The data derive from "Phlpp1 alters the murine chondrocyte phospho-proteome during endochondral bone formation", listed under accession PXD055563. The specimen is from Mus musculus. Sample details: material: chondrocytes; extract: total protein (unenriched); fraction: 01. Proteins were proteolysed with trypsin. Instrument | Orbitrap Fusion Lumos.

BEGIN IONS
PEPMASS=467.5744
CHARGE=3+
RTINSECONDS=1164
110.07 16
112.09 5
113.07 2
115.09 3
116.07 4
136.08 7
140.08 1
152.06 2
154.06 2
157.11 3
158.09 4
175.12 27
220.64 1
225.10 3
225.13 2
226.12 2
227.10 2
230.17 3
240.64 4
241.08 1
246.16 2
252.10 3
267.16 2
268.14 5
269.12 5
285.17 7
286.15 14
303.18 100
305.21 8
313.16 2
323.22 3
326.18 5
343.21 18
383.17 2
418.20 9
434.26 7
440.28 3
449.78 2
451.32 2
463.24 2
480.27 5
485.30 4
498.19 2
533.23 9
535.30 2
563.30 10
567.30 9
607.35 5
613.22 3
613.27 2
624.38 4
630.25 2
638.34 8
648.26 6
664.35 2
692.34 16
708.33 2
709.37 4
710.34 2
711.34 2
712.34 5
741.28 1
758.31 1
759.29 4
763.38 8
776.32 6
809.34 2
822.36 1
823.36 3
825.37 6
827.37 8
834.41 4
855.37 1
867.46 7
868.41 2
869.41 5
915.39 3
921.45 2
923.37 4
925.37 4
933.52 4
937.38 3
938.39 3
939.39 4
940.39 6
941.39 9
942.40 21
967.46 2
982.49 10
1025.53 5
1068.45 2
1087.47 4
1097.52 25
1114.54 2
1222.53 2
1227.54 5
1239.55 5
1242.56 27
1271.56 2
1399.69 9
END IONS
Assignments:
175.12: y1
246.16: y2
343.21: y3
480.27: y4
240.64: y4(2+)
567.30: y5
638.34: y6
709.37: y7
967.46: y9
434.26: b1
563.30: b2
692.34: b3
763.38: b4
834.41: b5
921.45: b6
157.11: y1-H2O
158.09: y1-NH3
326.18: y3-NH3
463.24: y4-NH3
535.30: a2
664.35: a3
110.07: H immonium
112.09: R-NH3 immonium
305.21: tag ion
Candidates:
* [TMTpro]-EEEAASHPAR: 0.99
Molecular formula: C52[13C]7H94N16[15N]2O21
Mass error: -0.2 ppm
Matched intensity: 28%
Bonds covered: 9 of 9
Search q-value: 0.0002
Protein: Beta-gamma crystallin domain containing 3 (Crybg3, A0A338P6N4)
Position in protein: 170-179
Protein's organism: Mus musculus
Order not fixed by the main ion series: none